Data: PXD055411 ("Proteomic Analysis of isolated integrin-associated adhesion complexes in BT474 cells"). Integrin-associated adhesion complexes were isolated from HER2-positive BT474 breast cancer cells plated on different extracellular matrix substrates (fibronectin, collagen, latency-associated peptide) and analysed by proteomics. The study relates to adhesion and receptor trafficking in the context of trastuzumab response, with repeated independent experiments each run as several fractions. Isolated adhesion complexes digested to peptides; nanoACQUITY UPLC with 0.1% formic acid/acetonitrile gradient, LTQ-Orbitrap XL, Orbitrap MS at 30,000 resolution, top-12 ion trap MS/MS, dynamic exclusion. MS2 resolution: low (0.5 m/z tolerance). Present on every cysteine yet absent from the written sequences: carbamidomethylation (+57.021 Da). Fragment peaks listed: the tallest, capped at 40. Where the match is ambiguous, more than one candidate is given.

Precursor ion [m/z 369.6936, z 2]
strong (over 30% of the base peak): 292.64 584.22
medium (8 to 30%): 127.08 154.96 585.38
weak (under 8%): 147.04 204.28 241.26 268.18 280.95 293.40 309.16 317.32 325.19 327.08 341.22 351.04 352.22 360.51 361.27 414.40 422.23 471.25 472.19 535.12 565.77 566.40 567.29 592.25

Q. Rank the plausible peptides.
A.
* GPP(+15.99)GPP(+15.99)GK, 0.95

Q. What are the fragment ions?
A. 127.08 a2, 154.96 b2, 268.18 b3, 292.64 y6 2+, 317.32 y3, 325.19 b4, 341.22 y7 2+, 414.40 y4, 422.23 b5, 471.25 y5, 472.19 y5 isotope, 584.22 y6, 585.38 y6 isotope

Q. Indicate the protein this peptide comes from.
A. Collagen alpha-1(XXII) chain (COL22A1, Q8NFW1), residues 1500 to 1507 (other genes whose proteins hold it: 9).